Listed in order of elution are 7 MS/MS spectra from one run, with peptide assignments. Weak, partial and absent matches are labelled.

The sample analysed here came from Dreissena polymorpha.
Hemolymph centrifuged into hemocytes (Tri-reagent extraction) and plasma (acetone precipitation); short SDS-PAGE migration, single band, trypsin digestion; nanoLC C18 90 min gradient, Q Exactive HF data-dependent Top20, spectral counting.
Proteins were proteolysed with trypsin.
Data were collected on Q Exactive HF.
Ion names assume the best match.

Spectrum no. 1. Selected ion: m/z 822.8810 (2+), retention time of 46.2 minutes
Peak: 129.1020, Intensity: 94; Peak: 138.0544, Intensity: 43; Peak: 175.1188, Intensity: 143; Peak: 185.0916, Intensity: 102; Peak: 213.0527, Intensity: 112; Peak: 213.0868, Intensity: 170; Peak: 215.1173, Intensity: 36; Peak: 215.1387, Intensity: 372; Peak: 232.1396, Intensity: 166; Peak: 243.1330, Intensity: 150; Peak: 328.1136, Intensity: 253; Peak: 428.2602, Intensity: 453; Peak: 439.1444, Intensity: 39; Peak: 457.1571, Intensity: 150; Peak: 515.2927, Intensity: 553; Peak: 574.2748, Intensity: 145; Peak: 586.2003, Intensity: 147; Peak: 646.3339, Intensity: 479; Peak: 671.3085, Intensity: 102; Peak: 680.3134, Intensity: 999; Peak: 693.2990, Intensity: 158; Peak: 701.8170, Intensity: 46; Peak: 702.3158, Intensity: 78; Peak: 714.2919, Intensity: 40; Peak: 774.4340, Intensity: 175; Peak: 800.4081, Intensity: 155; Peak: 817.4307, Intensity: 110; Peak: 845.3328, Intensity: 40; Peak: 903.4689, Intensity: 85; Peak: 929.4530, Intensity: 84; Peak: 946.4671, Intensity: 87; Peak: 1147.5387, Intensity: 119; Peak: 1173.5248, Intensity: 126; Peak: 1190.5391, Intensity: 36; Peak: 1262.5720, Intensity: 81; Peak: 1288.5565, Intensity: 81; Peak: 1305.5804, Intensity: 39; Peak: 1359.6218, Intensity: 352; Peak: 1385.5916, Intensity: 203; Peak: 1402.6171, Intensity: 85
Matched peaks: a1+ (129.10); y1+ (175.12); int. SP (185.09); int. PD (213.09); y2-NH3+ (215.12); y2+ (232.14); int. PDD (328.11); y4+ (428.26); int. EPDD (457.16); y5+ (515.29); y10++ (574.27); int. PDDEE (586.20); y6+ (646.33); y12-H2O++ (671.31); y12++ (680.31); int. PDDEEK (714.29); y7+ (774.43); y8+ (903.47); y10+ (1147.54); y11+ (1262.57); y12+ (1359.62)
Leading candidate: (+43.01)-LEPDDEEKMSPVGR (weak, 55%) or LEPDDEEK(+43.01)MSPVGR (very weak, 15%)
These differ only in where the modification sits.

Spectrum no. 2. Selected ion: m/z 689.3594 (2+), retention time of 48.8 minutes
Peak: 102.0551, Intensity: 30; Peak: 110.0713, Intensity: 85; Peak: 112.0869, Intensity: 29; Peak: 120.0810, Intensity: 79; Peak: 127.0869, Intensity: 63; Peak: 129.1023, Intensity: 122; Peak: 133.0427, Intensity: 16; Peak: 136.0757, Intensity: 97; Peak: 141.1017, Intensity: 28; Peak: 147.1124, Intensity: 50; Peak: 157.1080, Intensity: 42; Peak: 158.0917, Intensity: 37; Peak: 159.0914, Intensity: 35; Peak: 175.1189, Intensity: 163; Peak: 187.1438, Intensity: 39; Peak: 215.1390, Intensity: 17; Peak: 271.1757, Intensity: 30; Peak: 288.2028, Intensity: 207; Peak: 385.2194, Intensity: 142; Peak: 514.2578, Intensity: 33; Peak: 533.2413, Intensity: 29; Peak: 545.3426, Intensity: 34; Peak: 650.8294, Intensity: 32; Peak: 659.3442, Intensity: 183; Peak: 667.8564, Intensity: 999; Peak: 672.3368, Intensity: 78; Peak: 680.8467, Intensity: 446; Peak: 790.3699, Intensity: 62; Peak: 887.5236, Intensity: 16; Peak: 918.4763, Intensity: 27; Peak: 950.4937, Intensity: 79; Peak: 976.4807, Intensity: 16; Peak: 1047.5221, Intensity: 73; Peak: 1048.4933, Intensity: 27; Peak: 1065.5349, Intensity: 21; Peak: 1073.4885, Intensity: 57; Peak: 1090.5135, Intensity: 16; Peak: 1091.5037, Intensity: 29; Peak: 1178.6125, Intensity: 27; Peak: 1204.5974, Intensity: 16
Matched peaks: immonium E (102.06); immonium R-NH3 (112.09); immonium F (120.08); y1-H2O+ (157.11); y1-NH3+ (158.09); y1+ (175.12); y2-NH3+ (271.18); y2+ (288.20); b3+ (385.22); b4+ (514.26); precursor-NH3++ (680.85); b6+ (790.37); y7-NH3+ (976.48); b8-NH3+ (1073.49); b8+ (1090.51); y8-NH3+ (1091.50)
Leading candidate: RLDEFEK(+43.01)ELR (strong, 85%)
Backbone bonds with an ion: 5 of 9; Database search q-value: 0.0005; Residues whose order the peaks leave open: R1-D3, F5-E6, K7-E8

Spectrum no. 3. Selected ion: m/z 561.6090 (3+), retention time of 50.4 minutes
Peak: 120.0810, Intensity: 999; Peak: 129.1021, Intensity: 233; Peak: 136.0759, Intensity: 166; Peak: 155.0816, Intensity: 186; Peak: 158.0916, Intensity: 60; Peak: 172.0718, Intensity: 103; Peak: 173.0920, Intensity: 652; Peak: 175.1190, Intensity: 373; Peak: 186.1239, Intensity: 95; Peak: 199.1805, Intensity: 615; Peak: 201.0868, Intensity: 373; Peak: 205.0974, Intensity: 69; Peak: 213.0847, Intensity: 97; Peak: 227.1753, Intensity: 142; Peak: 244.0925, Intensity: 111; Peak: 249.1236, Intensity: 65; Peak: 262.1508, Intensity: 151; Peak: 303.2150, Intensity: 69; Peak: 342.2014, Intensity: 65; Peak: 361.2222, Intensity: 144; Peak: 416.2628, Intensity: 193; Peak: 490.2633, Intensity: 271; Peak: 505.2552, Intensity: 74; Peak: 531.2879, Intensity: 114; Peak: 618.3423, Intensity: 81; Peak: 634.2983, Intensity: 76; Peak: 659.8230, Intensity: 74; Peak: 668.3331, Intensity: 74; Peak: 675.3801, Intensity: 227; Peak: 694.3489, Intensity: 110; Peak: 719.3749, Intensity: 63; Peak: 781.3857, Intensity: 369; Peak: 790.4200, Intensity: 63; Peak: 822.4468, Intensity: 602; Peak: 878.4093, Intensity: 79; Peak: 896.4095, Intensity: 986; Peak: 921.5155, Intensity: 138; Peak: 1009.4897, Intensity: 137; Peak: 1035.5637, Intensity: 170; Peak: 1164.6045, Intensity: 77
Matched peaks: immonium F (120.08); y1-NH3+ (158.09); int. GN (172.07); a2+ (173.09); y1+ (175.12); b2+ (201.09); int. FG (205.10); int. NE (244.09); y2+ (262.15); y3+ (361.22); y4+ (490.26); y11-NH3++ (659.82); y11++ (668.33); y5+ (675.38); y6+ (822.45); y7+ (921.52); y8+ (1035.56); y9+ (1164.60)
Leading candidate: AEFGNENVFK(+57.02)EVSR (strong, 90%)
Backbone bonds with an ion: 11 of 13; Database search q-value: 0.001; Residues whose order the peaks leave open: A1-E2, G4-N5

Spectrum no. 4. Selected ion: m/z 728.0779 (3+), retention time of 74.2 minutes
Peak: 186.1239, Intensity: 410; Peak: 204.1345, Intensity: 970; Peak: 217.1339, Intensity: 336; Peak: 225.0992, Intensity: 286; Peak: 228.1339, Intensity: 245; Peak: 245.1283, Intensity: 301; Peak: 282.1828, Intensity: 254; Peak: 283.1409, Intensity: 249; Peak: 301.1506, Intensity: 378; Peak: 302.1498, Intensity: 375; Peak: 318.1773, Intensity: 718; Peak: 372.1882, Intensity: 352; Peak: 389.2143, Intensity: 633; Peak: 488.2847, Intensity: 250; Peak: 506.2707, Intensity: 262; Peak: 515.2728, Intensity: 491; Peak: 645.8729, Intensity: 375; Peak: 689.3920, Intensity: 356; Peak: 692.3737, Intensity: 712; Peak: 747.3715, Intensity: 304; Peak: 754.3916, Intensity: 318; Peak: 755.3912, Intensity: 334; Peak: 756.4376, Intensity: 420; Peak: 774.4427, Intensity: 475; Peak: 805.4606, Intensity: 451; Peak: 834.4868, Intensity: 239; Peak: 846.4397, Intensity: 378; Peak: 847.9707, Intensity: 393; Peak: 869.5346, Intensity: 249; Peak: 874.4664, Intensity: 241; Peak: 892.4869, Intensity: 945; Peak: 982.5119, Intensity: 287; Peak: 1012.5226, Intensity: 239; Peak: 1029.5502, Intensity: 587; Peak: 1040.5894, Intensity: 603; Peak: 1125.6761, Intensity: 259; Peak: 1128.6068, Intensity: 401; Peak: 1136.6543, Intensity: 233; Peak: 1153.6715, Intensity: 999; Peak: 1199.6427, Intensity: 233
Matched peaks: none
Leading candidate: not identified

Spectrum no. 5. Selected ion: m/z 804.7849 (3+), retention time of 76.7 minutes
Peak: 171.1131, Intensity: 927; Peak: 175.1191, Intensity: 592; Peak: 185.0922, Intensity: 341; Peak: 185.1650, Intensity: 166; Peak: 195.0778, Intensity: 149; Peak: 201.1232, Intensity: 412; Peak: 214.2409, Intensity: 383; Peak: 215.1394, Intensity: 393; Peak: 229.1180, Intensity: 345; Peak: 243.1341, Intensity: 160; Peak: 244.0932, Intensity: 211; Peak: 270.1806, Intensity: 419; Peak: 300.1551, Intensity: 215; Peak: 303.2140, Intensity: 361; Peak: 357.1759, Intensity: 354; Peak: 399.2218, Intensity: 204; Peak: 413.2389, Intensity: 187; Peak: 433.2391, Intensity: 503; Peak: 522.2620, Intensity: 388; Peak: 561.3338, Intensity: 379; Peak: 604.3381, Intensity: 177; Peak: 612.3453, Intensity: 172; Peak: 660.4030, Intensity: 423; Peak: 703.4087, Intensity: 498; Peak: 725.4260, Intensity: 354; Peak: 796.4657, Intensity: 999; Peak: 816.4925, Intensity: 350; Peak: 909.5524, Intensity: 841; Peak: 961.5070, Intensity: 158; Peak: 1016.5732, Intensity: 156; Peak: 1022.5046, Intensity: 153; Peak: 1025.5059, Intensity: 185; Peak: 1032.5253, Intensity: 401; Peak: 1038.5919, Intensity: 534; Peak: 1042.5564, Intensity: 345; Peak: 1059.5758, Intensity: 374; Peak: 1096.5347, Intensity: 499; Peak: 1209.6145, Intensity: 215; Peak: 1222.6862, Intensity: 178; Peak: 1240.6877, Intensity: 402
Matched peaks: a2+ (185.17); y2-NH3+ (201.12); int. TL (215.14); int. EL (243.13); int. NE (244.09); int. NEL (357.18); y4+ (433.24); y5+ (604.34); b5+ (612.35); y6+ (703.41); b6+ (725.43); b7+ (796.47); y7+ (816.49); b8+ (909.55); b9+ (1038.59); y9-NH3+ (1042.56); y9+ (1059.58); b11-H2O+ (1222.69); b11+ (1240.69)
Leading candidate: VLRNELALETTLNEIVK(+43.01)TNAK (strong, 90%)
Backbone bonds with an ion: 11 of 20; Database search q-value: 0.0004; Residues whose order the peaks leave open: V1-E5, N13-E14, T18-K21

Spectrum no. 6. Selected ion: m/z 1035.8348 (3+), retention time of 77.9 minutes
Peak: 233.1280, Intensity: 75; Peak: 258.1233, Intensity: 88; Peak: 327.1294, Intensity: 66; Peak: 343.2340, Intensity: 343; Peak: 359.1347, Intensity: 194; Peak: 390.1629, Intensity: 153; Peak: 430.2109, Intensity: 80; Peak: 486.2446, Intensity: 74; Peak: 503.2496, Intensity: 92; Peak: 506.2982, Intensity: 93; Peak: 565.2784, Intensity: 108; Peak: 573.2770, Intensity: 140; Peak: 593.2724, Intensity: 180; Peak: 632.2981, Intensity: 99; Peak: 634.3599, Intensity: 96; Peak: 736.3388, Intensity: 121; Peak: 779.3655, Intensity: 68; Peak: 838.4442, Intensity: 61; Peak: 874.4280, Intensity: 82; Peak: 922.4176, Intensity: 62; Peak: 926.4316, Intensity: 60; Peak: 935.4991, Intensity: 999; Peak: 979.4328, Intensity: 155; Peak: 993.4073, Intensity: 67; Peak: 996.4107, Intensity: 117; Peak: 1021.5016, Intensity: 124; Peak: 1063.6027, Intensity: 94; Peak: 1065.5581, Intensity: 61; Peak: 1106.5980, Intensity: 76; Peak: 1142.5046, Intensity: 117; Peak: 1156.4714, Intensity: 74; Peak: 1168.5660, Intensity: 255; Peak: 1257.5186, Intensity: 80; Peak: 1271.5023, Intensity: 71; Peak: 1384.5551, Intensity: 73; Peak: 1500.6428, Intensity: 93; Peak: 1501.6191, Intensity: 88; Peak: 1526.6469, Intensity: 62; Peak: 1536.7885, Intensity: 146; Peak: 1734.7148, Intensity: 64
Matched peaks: int. PDN (327.13); y3+ (343.23); int. PYE (390.16); int. PGFGA (430.21); int. PYEI (503.25); y4+ (506.30); int. PGFGAY (593.27); b5+ (632.30); y6+ (634.36); int. PYEIEF (779.37); y8+ (838.44); b7+ (874.43); y9+ (935.50); b8+ (1021.50); y10+ (1106.60); b9+ (1168.57)
Leading candidate: KNPYEIEFFPNM(+15.99)PDNFK(+43.01)PGFGAYPVK (very weak, 35%)

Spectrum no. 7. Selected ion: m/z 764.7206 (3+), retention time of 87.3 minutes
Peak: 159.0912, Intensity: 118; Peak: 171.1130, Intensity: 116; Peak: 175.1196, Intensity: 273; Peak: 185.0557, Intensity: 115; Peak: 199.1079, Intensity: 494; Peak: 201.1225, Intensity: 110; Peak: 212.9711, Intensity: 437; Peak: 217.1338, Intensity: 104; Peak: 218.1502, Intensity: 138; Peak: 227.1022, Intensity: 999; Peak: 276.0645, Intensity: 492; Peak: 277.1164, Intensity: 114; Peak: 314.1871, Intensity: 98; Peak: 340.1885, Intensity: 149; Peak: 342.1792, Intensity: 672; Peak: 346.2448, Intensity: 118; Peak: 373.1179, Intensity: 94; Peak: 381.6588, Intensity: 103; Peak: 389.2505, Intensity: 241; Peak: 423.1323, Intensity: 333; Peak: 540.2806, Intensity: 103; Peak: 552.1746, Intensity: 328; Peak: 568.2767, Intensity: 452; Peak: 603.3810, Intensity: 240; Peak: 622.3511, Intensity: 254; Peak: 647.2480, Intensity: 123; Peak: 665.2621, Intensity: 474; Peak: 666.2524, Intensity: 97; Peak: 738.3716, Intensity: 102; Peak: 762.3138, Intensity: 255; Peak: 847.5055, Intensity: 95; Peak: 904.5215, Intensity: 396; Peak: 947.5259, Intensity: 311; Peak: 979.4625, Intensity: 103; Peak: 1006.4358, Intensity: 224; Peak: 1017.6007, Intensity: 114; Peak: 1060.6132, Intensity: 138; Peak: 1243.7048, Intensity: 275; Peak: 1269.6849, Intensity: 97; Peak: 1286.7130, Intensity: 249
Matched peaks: immonium W (159.09); y2-NH3+ (201.12); y2+ (218.15); b2+ (276.06); int. ELP (340.19); int. PPF (342.18); y3+ (389.25); b3+ (423.13); b4+ (552.17); int. PPFPE (568.28); y5+ (603.38); b5-H2O+ (647.25); b5+ (665.26); b6+ (762.31); y8+ (947.53); b8+ (1006.44); y9+ (1060.61); y11-NH3+ (1269.68); y11+ (1286.71)
Leading candidate: C(+57.02)DFELPPFPEIGTWTIK(+43.01)AK (strong, 90%)
Backbone bonds with an ion: 11 of 18; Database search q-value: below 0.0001; Residues whose order the peaks leave open: C1-D2, P7-F8, P9-E10, G12-W14, T15-I16, A18-K19